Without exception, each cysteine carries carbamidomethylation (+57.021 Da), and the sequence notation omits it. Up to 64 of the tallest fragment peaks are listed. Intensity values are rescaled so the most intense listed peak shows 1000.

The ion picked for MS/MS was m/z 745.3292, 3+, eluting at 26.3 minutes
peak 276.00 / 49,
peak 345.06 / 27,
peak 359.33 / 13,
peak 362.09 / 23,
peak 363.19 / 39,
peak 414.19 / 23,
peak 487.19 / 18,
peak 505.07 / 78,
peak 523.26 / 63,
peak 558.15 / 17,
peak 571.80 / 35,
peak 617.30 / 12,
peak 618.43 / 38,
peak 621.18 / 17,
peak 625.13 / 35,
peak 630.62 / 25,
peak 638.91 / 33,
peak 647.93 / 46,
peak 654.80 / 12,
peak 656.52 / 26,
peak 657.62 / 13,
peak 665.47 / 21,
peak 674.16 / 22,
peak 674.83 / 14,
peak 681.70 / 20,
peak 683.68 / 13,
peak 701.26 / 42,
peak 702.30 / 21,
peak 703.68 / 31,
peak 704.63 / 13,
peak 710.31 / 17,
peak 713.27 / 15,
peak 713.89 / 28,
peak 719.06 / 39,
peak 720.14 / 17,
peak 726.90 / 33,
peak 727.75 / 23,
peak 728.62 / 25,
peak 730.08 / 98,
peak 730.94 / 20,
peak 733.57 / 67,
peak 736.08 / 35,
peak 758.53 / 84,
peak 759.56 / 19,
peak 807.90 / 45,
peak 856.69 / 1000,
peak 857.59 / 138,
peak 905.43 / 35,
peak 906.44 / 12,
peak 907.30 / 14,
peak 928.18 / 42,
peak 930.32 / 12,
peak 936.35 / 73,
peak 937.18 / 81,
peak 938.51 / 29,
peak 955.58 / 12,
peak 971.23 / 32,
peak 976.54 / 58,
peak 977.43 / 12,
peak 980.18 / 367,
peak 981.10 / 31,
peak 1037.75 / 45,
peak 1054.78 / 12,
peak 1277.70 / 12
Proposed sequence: CDSCPVPAAYHAFPSSQPDK
How sure: firm
Mods: only the fixed ones
Precursor error: +4.0 ppm
Explained intensity: 58%
Bonds covered: 9 of 19
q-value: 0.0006
Organism: Trypanosoma brucei
Observed mass: 2232.966 Da
Order not fixed by the main ion series: V6-A9, Y10-H11, F13-Q17, P18-K20
Peaks accounted for: y(8) = 905.43 | y(9) = 976.54 | y(11)²⁺ = 638.91 | y(15)²⁺ = 807.90 | y(16)²⁺ = 856.69 | y(18)²⁺ = 980.18 | y(19)²⁺ = 1037.75 | b(2) = 276.00 | b(3) = 363.19 | b(4) = 523.26 | b(17)²⁺ = 938.51 | b(3)-H2O = 345.06 | b(13)-H2O²⁺ = 730.08 | y(7) or y(14)²⁺ = 758.53 | y(8) iso1 = 906.44 | y(9) iso1 = 977.43

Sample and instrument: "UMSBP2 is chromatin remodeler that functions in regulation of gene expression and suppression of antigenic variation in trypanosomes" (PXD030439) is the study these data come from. The sample derives from Trypanosoma brucei. Experimental condition: material: cell lysate; treatment: affinity pull-down with TbUMSBP2 bait; extract: high-salt eluate, SDS-PAGE gel band, tryptic digest. The protein sample was treated with trypsin for digestion. Mass spectrometer LTQ Orbitrap, fragmentation CID. The fragment scans are low resolution (about ±0.5 m/z).